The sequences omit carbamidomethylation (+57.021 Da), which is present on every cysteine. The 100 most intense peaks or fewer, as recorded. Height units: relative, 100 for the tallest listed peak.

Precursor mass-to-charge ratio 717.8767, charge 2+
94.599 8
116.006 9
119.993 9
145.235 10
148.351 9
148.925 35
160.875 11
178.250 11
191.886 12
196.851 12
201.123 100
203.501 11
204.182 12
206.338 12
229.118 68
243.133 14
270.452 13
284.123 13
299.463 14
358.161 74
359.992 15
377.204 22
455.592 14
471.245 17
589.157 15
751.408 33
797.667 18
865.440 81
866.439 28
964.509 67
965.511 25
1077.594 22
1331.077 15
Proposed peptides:
* DLELVNNFLTEK (confidence 99%)
Modifications: none
Explained intensity: 63%
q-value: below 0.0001
Neutral mass: 1433.739 Da
Order not shown by the fragments: D1-L2, N6-L9, T10-K12
Fragment assignments: 201.123 (a2), 229.118 (b2), 243.133 (internal LE), 358.161 (b3), 377.204 (y3), 471.245 (b4), 865.440 (y7), 866.439 (y7 M+1), 964.509 (y8), 965.511 (y8 M+1), 1077.594 (y9)

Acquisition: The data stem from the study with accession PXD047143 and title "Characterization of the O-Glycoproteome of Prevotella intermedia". Sampled organism(s): Prevotella intermedia ATCC 25611 = DSM 20706. Experimental condition: strain: ATCC 25611. The protease here was trypsin. The experiment used Orbitrap Fusion Lumos as its mass spectrometer.